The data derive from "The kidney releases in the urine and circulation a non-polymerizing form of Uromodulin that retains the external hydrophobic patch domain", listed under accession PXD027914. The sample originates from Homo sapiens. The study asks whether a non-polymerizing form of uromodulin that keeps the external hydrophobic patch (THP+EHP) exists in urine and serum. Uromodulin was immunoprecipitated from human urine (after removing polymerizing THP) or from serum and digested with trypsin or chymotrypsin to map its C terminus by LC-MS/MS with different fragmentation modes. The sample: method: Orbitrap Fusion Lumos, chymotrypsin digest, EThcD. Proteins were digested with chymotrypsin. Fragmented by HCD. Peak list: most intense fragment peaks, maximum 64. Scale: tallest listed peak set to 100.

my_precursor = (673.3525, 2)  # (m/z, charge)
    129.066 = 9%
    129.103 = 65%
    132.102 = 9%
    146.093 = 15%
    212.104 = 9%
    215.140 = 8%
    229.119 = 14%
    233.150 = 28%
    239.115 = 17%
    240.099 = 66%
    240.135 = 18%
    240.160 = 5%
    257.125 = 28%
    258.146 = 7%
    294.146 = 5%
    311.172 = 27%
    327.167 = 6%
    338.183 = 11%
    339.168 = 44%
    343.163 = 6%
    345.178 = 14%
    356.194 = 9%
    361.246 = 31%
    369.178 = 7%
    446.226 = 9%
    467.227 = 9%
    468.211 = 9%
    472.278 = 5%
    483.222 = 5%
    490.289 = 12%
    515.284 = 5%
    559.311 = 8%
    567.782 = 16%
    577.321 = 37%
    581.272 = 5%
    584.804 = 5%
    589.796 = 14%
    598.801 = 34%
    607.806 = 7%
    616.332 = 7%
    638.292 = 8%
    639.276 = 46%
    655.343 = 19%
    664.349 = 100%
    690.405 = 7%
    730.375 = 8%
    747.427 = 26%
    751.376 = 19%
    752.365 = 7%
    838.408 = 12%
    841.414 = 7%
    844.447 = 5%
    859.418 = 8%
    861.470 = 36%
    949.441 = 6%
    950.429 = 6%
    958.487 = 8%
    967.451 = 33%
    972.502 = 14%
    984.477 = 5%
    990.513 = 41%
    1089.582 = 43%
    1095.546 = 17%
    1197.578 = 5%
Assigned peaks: {"y1": 132.102, "y2-H2O": 215.140, "int(VE)": 229.119, "y2": 233.150, "b2-H2O": 239.115, "b2-NH3": 240.099, "int(EK-H2O)": 240.135, "b2": 257.125, "int(EK)": 258.146, "int(SEK-H2O)": 327.167, "b3-H2O": 338.183, "b3-NH3": 339.168, "int(VEN)": 343.163, "int(SEK)": 345.178, "b3": 356.194, "y3": 361.246, "int(SEKT)": 446.226, "b4-H2O": 467.227, "b4-NH3": 468.211, "y4-H2O": 472.278, "y4": 490.289, "y5-H2O": 559.311, "y5": 577.321, "b5-H2O": 581.272, "b11-H2O++": 598.801, "b11++": 607.806, "b6-H2O": 638.292, "b6-NH3": 639.276, "precursor-H2O++": 664.349, "y6": 690.405, "y7": 747.427, "b7-H2O": 751.376, "b7-NH3": 752.365, "b8-H2O": 838.408, "y8-NH3": 844.447, "y8": 861.470, "b9-H2O": 967.451, "y9-H2O": 972.502, "y9": 990.513, "y10": 1089.582, "b10-H2O": 1095.546, "b11-NH3": 1197.578}
Proposed sequence: QQVENGLSEKTL (confidence 99%)
Mass error: +1.4 ppm
Share of listed intensity explained: 77%
Bond coverage: 10 of 11
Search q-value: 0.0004
Taxon: Homo sapiens
Peptide ends: one end was not made by the enzyme